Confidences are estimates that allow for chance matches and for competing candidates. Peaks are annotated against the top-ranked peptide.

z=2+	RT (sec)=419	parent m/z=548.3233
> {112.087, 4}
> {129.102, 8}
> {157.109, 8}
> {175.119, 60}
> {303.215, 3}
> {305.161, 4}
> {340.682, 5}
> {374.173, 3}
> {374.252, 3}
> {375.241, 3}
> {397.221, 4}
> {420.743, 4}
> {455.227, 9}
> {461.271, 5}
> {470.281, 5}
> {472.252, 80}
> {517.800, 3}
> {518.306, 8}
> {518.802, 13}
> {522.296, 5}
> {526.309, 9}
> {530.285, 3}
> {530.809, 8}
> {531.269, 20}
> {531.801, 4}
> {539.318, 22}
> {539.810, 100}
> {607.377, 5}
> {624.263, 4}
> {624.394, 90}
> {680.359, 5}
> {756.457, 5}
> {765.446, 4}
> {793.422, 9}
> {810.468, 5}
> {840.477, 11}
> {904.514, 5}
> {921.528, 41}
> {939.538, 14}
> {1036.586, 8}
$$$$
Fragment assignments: y1 +R (175.119) | y2 +K (303.215) | y5 +HAL (624.394) | y7 +TD (840.477) | y7++ (420.743) | y8 +V (939.538) | y8++ (470.281) | b4 (472.252) | b5++ +H (305.161) | b6 +A (680.359) | b6++ (340.682) | b7 +L (793.422) | b7++ (397.221) | b8 +K (921.528) | b8++ (461.271) | y1-H2O (157.109) | y5-NH3 (607.377) | b4-NH3 (455.227) | b8-NH3 (904.514) | p-H2O++ (539.318) | p-NH3++ (539.810) | immonium R-NH3 (112.087)
Peptide: RVTDHALKR (confident)
Formula: C46H82N18O13
Mass error: +1.1 ppm
Explained intensity: 81%
Cleavages seen: 7 of 8
Protein: Aminoglycoside phosphotransferase domain-containing protein (Amuc_0030, B2UL88)
Protein positions: 67-75

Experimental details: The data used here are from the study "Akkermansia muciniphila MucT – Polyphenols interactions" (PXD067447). This sample is of Akkermansia muciniphila ATCC BAA-835 origin. Recorded for this sample: strain: MucT (ATCC BAA-835); material: cells; medium: basal medium; treatment: vehicle control; time: 12 h. Protease used: trypsin. Mass spectrometer Orbitrap Exploris 480, fragmentation HCD.